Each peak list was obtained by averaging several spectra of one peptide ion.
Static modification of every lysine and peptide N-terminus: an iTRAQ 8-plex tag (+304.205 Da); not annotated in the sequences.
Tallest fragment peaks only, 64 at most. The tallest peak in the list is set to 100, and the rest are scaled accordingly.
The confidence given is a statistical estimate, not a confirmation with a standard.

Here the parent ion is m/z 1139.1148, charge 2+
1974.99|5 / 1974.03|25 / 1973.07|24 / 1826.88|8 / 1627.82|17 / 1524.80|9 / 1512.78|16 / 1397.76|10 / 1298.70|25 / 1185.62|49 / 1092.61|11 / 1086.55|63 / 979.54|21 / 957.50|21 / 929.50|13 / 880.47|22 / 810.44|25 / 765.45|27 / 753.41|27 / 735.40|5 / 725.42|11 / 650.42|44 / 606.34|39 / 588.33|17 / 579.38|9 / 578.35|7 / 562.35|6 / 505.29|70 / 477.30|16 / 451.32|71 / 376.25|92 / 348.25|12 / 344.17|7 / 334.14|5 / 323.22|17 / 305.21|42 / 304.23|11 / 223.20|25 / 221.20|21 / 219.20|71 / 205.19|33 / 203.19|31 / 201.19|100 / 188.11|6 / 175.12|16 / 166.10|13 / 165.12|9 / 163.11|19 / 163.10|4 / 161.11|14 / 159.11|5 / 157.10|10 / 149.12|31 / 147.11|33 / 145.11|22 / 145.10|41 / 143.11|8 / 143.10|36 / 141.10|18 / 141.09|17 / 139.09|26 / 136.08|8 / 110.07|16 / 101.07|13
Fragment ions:
y1 +K	451.32
y2 +Q	579.38
y3 +A	650.42
y4 +D	765.45
y5 +D	880.47
y6 +V	979.54
y7 +I	1092.61
y11	1524.80
b1 +A	376.25
b2 +E	505.29
b3 +T	606.34
b4 +F	753.41
b5 +G	810.44
b6 +F	957.50
b7 +E	1086.55
b8 +V	1185.62
b9 +I	1298.70
b10 +V	1397.76
b11 +D	1512.78
b12 +D	1627.82
y2-NH3	562.35
b3-H2O	588.33
b4-H2O	735.40
a1	348.25
a2	477.30
a3	578.35
a4	725.42
a6	929.50
int. GFE	334.14
imm(Q)	101.07
tag ion	305.21
Leading candidate: AETFGFEVIVDDAQK - 99%
Matched intensity: 53%; Taxon: Escherichia coli; Residues whose order the peaks leave open: none

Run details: Sample source (organism): Escherichia coli. Fragmentation = HCD.